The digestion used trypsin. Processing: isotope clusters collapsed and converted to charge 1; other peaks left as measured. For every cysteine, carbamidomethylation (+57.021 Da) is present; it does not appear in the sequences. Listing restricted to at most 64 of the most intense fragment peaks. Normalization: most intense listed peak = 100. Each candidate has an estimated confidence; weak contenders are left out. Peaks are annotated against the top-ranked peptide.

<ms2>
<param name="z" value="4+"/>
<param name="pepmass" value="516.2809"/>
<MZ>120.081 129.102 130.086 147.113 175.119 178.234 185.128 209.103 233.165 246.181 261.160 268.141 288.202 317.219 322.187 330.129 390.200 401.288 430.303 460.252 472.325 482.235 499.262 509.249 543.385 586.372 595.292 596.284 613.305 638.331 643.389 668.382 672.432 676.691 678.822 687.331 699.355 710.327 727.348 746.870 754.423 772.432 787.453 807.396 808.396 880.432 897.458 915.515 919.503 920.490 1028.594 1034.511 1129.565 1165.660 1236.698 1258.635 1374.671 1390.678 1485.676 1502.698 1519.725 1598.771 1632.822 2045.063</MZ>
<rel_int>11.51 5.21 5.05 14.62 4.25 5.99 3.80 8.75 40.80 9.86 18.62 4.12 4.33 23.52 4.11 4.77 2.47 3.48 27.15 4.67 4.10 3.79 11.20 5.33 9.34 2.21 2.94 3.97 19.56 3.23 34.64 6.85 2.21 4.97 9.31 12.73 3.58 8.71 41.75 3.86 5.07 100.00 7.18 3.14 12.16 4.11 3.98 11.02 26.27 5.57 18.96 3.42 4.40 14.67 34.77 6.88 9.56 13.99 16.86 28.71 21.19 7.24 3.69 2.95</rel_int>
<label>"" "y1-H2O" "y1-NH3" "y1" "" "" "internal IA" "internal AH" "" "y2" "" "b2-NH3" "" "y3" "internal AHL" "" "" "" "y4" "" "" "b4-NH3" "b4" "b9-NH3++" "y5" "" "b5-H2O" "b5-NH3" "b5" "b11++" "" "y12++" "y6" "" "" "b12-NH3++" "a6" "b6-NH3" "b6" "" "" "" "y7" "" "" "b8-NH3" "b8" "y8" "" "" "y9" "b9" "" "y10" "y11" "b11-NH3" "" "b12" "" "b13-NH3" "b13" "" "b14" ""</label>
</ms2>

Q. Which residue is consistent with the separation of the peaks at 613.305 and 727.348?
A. The gap equals 114.043 and corresponds to asparagine (N), which has a residue mass of 114.043.

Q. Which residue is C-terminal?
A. K, that is, lysine.

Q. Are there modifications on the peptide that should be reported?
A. The answer is no.

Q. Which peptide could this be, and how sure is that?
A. QRVDNNVAHLQDELIAVK (confidence 99%)